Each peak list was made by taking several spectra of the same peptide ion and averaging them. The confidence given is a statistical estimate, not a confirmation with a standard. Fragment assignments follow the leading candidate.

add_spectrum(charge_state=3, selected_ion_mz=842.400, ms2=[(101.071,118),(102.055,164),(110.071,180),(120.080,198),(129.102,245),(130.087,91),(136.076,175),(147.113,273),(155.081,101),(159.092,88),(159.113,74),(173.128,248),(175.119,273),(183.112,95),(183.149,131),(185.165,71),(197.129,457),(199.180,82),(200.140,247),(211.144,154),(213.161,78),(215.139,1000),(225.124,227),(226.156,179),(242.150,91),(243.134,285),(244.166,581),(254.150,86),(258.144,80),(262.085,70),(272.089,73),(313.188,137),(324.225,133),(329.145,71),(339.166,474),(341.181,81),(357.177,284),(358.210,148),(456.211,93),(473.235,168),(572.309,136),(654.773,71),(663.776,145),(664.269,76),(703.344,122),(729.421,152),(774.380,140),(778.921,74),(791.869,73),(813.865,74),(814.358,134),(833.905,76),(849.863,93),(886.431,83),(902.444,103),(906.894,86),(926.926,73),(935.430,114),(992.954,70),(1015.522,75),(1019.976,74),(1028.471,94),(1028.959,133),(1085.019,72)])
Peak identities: 101.07 [Imm-Q], 102.06 [a1], 129.10 [y1-H2O], 130.09 [y1-NH3], 147.11 [y1], 215.14 [a2], 225.12 [b2-H2O], 226.16 [y2-H2O], 242.15 [IQ internal], 243.13 [b2], 244.17 [y2], 313.19 [IQA internal], 329.15 [VDN internal], 339.17 [b3-H2O], 341.18 [y3-NH3], 357.18 [b3], 358.21 [y3], 456.21 [y4-NH3], 473.24 [y4], 572.31 [y5], 703.34 [y6], 774.38 [y7], 791.87 [y14++], 902.44 [y8], 926.93 [y17-NH3++], 935.43 [y17++], 992.95 [y18++], 1015.52 [y9], 1028.47 [y19++], 1028.96 [y19++ M+1], 1085.02 [y20++]
Hits:
1) ELNLADSSLSEEALIQAMVDNPK with a potassium ion in place of a proton (+37.956 Da) (unlocalised) - 99%
Protein match: Uncharacterized protein YfgD (yfgD, P76569); Protein positions: 70-92; Species: Escherichia coli

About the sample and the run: Sample source (organism): Escherichia coli. The technique used to fragment the peptides was HCD.